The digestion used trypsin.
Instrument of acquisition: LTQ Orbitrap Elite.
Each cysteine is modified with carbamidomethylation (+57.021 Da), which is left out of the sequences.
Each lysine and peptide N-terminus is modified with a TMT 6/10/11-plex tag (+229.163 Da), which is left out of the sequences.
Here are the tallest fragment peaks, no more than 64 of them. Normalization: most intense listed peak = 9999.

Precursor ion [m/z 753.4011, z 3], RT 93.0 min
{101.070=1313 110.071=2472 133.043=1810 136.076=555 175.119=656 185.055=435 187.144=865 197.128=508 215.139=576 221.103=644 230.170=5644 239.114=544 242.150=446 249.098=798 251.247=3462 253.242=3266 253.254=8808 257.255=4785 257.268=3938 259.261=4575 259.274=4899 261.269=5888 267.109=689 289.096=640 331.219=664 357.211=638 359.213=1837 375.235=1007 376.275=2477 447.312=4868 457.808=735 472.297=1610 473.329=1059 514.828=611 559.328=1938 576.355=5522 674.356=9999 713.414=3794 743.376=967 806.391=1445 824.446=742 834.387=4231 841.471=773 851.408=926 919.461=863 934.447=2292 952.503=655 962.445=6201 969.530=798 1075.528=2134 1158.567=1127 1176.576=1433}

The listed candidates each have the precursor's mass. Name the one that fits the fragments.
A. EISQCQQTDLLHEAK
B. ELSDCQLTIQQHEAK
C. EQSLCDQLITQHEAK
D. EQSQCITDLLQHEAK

ELSDCQLTIQQHEAK, option B. Matching the b and y ions to the spectrum gives 8 for A, 15 for B, 8 for C and 7 for D.

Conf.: high
Assigned peaks: 101.07 immonium Q, 110.07 immonium H, 133.04 immonium C(cam), 187.14 int. LT-CO, 197.13 int. LT-H2O, 215.14 int. LT, 230.17 cleaved tag, 239.11 int. HE-CO, 242.15 int. QL, 249.10 int. HE-H2O, 267.11 int. HE, 289.10 int. CQ, 331.22 a1, 357.21 y4++, 359.21 b1, 376.28 y1, 447.31 y2, 472.30 b2, 559.33 b3, 576.36 y3, 674.36 b4, 713.41 y4, 806.39 a5, 824.45 y5-NH3, 834.39 b5, 841.47 y5, 934.45 a6, 952.50 y6-NH3, 962.45 b6, 969.53 y6, 1075.53 b7, 1158.57 b8-H2O, 1176.58 b8